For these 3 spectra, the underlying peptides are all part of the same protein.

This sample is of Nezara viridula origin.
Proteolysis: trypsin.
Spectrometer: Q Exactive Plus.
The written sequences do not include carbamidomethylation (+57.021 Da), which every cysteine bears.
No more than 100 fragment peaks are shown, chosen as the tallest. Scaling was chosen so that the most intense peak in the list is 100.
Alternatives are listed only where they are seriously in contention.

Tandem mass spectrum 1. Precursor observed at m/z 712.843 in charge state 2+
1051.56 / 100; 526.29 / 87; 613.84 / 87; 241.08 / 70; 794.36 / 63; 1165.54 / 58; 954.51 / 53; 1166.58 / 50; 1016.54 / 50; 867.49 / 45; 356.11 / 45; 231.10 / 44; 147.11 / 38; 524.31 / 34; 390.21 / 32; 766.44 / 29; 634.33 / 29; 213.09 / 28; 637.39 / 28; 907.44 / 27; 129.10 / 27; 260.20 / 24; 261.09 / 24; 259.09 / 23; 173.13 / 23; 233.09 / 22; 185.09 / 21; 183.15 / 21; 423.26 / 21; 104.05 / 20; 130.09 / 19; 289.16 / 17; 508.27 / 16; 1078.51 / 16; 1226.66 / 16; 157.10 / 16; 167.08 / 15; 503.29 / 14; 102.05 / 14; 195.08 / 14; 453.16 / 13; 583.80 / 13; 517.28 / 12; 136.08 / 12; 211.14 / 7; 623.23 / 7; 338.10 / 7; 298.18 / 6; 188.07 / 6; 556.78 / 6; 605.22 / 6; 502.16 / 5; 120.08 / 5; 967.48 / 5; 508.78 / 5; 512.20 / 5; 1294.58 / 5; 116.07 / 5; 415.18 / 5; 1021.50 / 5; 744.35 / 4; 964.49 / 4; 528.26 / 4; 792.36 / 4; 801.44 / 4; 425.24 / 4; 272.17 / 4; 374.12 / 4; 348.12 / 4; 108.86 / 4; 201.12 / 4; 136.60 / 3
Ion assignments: 102.05 is a1 | 129.10 is y1-H2O | 130.09 is y1-NH3 | 136.08 is imm(Y) | 147.11 is y1 | 157.10 is internal PS-CO | 167.08 is internal PS-H2O | 185.09 is internal PS | 213.09 is internal DP | 231.10 is a2 | 241.08 is b2-H2O | 259.09 is b2 | 260.20 is y2 | 356.11 is b3-H2O | 374.12 is b3 | 415.18 is internal PSTE | 423.26 is y3 | 425.24 is y7-H2O²⁺ | 453.16 is b4-H2O | 517.28 is y9-H2O²⁺ | 524.31 is y4 | 526.29 is y9²⁺ | 528.26 is internal PSTEI | 583.80 is y10²⁺ | 637.39 is y5 | 766.44 is y6 | 867.49 is y7 | 954.51 is y8 | 1051.56 is y9 | 1166.58 is y10
Best hit: EEDPSTEITYLK
Certainty: 99%
Apparently also in the isolation window: MESGNLCMITGGR, 2+, precursor 713.32. Ions: 261.09 is b2 | 289.16 is y3 | 348.12 is b3 | 390.21 is y4 | 503.29 is y5 | 634.33 is y6 | 794.36 is y7 | 1021.50 is y9 | 1078.51 is y10 | 1165.54 is y11 | 1294.58 is y12

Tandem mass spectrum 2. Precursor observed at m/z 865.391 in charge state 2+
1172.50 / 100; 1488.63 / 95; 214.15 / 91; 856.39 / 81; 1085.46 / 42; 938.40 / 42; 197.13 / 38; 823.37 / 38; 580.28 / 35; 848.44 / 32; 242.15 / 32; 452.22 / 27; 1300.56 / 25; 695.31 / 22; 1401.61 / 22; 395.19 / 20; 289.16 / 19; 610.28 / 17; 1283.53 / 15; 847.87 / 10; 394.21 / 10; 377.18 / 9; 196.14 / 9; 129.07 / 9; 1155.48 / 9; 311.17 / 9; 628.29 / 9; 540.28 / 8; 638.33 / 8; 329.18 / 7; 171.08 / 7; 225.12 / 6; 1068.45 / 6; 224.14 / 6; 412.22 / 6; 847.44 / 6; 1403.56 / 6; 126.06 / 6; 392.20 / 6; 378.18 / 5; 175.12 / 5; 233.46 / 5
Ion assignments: 175.12 is y1 | 214.15 is a2 | 224.14 is b2-H2O | 225.12 is b2-NH3 | 242.15 is b2 | 289.16 is y2 | 311.17 is b3-H2O | 329.18 is b3 | 412.22 is b4-H2O | 452.22 is y3 | 540.28 is b5-H2O | 580.28 is y4 | 628.29 is b6-NH3 | 695.31 is y5 | 823.37 is y6 | 856.39 is precursor-H2O²⁺ | 938.40 is y7 | 1085.46 is y8 | 1155.48 is y9-NH3 | 1172.50 is y9 | 1283.53 is y10-NH3 | 1300.56 is y10 | 1401.61 is y11 | 1488.63 is y12
Best hit: QISTQSFDQDQYNR
Certainty: 99%

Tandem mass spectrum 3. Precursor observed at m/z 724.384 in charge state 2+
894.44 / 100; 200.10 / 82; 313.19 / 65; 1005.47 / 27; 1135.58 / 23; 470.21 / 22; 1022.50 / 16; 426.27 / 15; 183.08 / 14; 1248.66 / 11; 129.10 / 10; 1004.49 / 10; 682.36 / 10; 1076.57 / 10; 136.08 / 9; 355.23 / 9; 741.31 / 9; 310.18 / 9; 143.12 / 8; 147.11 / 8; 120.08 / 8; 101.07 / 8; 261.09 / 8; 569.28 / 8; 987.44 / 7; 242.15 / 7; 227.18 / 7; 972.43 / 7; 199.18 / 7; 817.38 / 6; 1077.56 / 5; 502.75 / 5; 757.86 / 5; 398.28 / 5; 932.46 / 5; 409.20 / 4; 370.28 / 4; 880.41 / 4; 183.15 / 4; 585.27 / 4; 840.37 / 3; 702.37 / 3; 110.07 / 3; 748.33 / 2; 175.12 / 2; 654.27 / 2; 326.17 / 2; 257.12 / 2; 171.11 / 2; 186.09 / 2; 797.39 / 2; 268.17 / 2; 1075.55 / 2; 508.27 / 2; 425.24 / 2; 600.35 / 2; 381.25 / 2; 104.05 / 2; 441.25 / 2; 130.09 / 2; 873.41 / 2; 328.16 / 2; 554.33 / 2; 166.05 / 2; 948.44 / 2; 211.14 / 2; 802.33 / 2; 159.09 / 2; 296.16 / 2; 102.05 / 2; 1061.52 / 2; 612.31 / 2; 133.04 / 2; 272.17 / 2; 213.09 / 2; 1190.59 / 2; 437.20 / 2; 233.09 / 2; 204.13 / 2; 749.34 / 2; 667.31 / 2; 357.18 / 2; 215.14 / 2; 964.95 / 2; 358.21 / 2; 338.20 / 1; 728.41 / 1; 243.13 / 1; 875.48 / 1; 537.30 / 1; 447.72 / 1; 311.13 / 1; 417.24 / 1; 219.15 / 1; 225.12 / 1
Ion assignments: 101.07 is imm(Q) | 129.10 is y1-H2O | 130.09 is y1-NH3 | 133.04 is imm(C(cam)) | 136.08 is imm(Y) | 147.11 is y1 | 183.08 is b2-NH3 | 199.18 is internal LL-CO | 200.10 is b2 | 213.09 is internal PD | 227.18 is internal LL | 242.15 is internal QL | 296.16 is b3-NH3 | 310.18 is y2 | 313.19 is b3 | 326.17 is internal PDL | 355.23 is internal QLL | 398.28 is a4 | 425.24 is internal PDLV | 426.27 is b4 | 447.72 is y7²⁺ | 470.21 is y3 | 502.75 is y8-H2O²⁺ | 537.30 is b5-NH3 | 554.33 is b5 | 569.28 is y4 | 585.27 is internal PDLVC | 682.36 is y5 | 797.39 is y6 | 894.44 is y7 | 1004.49 is y8-H2O | 1005.47 is y8-NH3 | 1022.50 is y8 | 1135.58 is y9 | 1248.66 is y10
Best hit: AQLLQPDLVCYK
Certainty: 99%
Apparently also in the isolation window: NAAWEFQPTNIR, 2+, precursor 723.86. Ions: 175.12 is y1 | 186.09 is b2 | 257.12 is b3 | 600.35 is y5 | 728.41 is y6 | 875.48 is y7 | 1190.59 is y9

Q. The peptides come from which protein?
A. Transferrin-like domain-containing protein (NEZAVI_LOCUS6021, A0A9P0MLJ6).

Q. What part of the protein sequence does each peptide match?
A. QISTQSFDQDQYNR (335-348), AQLLQPDLVCYK (468-479), EEDPSTEITYLK (537-548).

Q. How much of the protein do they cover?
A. 38 of the 818 residues, or 5%.